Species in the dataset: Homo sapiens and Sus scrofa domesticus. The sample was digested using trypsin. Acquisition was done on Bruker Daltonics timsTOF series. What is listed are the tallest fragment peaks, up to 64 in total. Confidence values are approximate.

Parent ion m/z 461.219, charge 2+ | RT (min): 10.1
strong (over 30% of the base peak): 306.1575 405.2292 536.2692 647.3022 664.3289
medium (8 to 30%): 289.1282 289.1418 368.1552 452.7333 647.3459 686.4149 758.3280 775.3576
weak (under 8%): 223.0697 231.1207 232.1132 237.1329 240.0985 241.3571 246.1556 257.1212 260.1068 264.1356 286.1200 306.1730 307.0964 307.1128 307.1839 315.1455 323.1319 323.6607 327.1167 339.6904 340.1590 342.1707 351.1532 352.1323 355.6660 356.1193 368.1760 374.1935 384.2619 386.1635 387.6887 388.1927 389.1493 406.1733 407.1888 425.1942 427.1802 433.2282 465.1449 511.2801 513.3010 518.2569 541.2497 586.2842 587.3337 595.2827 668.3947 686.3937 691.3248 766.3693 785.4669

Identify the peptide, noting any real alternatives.
EQQMVMR, fairly high, 95%

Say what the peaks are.
232.1132 int. QM-CO, 240.0985 b2-H2O, 260.1068 int. QM, 306.1575 y2, 368.1552 b3-H2O, 386.1635 b3, 405.2292 y3, 518.2569 y4-H2O, 536.2692 y4, 647.3022 y5-NH3, 664.3289 y5, 775.3576 y6-NH3

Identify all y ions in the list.
y2, y3, y4 and y5.

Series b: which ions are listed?
b3.